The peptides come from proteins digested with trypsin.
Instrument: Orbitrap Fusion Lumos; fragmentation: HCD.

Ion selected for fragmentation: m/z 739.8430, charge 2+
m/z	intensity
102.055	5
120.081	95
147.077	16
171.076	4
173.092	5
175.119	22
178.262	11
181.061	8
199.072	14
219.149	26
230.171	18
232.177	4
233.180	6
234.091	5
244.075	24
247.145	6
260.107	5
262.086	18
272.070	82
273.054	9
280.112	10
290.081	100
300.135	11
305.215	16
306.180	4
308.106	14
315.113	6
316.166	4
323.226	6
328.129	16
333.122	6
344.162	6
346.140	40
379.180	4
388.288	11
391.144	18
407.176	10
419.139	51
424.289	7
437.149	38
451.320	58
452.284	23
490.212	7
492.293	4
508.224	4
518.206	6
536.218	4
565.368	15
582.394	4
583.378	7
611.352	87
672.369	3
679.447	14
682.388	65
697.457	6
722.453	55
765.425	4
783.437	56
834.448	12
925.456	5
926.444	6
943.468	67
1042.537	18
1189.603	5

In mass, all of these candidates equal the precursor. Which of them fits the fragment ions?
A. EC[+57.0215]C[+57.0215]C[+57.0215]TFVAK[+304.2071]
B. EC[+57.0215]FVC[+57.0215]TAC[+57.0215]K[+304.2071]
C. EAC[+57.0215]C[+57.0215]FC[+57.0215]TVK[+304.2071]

B. Looking at matched b and y ions, we get 3 for A, 10 for B and 1 for C.

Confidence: very strong
Interpreted peaks: y1 (451.320), y2 (611.352), y3 (682.388), y4 (783.437), y5 (943.468), y6 (1042.537), y7 (1189.603), b2 (290.081), b3 (437.149), b4 (536.218), y4-H2O (765.425), y5-H2O (925.456), y5-NH3 (926.444), b2-H2O (272.070), b3-H2O (419.139), b4-H2O (518.206), a1 (102.055), a2 (262.086), a4 (508.224), internal TA (173.092), internal FV-CO (219.149), internal FV (247.145), internal VC[+57.0215] (260.107), internal C[+57.0215]F-CO (280.112), internal C[+57.0215]F (308.106), internal C[+57.0215]TA-H2O (315.113), internal C[+57.0215]TA (333.122), internal C[+57.0215]FV (407.176), Imm-F (120.081), tag ion (305.215)